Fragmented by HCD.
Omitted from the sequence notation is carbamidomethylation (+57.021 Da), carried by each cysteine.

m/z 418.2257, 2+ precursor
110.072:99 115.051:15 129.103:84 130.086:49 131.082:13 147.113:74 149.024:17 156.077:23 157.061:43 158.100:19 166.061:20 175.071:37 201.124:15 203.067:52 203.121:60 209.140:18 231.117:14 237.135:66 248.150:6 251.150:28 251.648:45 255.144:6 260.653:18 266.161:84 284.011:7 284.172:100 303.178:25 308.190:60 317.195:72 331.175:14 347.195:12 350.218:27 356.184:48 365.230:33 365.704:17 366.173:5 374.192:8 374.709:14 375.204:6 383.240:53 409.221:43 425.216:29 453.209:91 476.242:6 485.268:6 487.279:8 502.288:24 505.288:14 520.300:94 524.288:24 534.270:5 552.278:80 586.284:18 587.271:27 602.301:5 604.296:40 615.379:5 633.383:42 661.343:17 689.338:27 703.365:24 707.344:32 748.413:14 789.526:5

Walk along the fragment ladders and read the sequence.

The neutral mass is 834.437 Da for the 2+ precursor at m/z 418.2257.

y ions, from the C-terminus, starting at water plus a proton (19.018):
y1 147.113: +128.095 = K
y2 284.172: +137.059 = H
y3 383.240: +99.068 = V
y4 520.300: +137.060 = H
y5 633.383: +113.083 = L/I
y6 748.413: +115.030 = D
MH+ exceeds the last y ion by 87.03, corresponding to S

b ladder (N-terminus first), start = proton (1.007):
b2 203.067: +202.060 = possibly A + M, or D + S (order not shown)
b4 453.209: +250.142 = possibly H + L/I (order not shown)
b5 552.278: +99.069 = V
b6 689.338: +137.060 = H
MH+ minus water minus the last b ion: 128.10 = K

The sequence assigned to this spectrum is SDIHVHK, and its computed mass is 834.435 Da. These steps cannot tell L from I.

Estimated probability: 99%
Marked peaks:
| m/z | ion |
|---|---|
| 110.072 | imm(H) |
| 129.103 | y1-H2O |
| 130.086 | y1-NH3 |
| 147.113 | y1 |
| 175.071 | a2 |
| 203.067 | b2 |
| 209.140 | int. HV-CO |
| 237.135 | int. HV |
| 251.150 | int. IH |
| 260.653 | y4²⁺ |
| 266.161 | y2-H2O |
| 284.172 | y2 |
| 317.195 | y5²⁺ |
| 350.218 | int. IHV |
| 365.230 | y3-H2O |
| 365.704 | y6-H2O²⁺ |
| 374.192 | int. HVH |
| 374.709 | y6²⁺ |
| 383.240 | y3 |
| 409.221 | precursor-H2O²⁺ |
| 425.216 | a4 |
| 453.209 | b4 |
| 487.279 | int. IHVH |
| 502.288 | y4-H2O |
| 520.300 | y4 |
| 534.270 | b5-H2O |
| 552.278 | b5 |
| 633.383 | y5 |
| 661.343 | a6 |
| 689.338 | b6 |
| 748.413 | y6 |